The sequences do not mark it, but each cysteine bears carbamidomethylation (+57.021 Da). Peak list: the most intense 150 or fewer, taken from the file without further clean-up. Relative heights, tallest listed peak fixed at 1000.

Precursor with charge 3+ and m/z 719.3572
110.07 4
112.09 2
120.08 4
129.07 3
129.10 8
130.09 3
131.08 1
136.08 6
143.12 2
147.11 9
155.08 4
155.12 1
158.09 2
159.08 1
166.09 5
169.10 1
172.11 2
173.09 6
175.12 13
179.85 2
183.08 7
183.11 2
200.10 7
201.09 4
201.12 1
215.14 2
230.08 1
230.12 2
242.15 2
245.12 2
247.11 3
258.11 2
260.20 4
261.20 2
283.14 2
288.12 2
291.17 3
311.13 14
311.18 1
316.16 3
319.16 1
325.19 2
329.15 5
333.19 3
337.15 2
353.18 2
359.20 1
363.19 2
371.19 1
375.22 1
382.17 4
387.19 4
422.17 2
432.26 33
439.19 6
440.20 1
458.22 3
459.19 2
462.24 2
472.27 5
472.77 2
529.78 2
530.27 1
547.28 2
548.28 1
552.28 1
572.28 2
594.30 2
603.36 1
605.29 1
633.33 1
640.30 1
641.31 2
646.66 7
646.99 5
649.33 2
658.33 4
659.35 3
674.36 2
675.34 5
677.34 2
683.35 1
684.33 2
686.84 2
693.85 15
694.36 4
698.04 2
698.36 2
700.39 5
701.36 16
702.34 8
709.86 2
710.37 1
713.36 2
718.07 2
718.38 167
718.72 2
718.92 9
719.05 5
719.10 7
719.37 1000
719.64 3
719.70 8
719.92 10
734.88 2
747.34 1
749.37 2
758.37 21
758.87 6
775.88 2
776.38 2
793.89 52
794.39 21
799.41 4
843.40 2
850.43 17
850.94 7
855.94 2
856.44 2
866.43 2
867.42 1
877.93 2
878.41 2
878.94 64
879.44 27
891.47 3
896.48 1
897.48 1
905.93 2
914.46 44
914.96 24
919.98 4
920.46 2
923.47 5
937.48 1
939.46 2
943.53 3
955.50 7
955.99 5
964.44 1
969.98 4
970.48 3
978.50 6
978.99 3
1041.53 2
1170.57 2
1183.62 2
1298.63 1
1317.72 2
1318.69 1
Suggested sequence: EAQAGLAEAQEDLEAERVAR - 99%
Precursor error: -0.4 ppm
Bond coverage: 12 of 19
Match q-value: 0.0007
Source protein: Myosin-14 (Myh14, Q6URW6)
Protein's organism: Mus musculus
Interpreted peaks: 175.12 [y1+ +R], 943.53 [y8+], 472.27 [y8++], 529.78 [y9++ +D], 594.30 [y10++ +E], 658.33 [y11++ +Q], 693.85 [y12++ +A], 758.37 [y13++ +E], 793.89 [y14++ +A], 850.43 [y15++ +L], 878.94 [y16++ +G], 914.46 [y17++ +A], 978.50 [y18++ +Q], 201.09 [b2+ +EA], 329.15 [b3+ +Q], 158.09 [y1-NH3+], 1041.53 [y9-NH3+], 1170.57 [y10-NH3+], 1298.63 [y11-NH3+], 649.33 [y11-H2O++], 749.37 [y13-H2O++], 969.98 [y18-NH3++], 183.08 [b2-H2O+], 311.13 [b3-H2O+], 382.17 [b4-H2O+], 439.19 [b5-H2O+], 552.28 [b6-H2O+], 173.09 [a2+], 129.07 [internal AG], 172.11 [internal AQ-CO], 200.10 [internal AQ], 230.12 [internal QE-CO], 242.15 [internal AGL], 258.11 [internal QE], 371.19 [internal GLAE], 112.09 [imm. R-NH3], 440.20 [b5-H2O+ isotope], 472.77 [y8++ isotope], 694.36 [y12++ isotope], 758.87 [y13++ isotope], 794.39 [y14++ isotope], 850.94 [y15++ isotope], 879.44 [y16++ isotope], 914.96 [y17++ isotope], 970.48 [y18-NH3++ isotope]

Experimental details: Species in the dataset: Homo sapiens and Mus musculus. Sample conditions: strain: C57BL/6; material: cerebellum; genotype: Sacs knockout; extract: whole tissue lysate (8 M urea); method: Orbitrap Exploris 480. Proteolysis: trypsin. These are HCD spectra.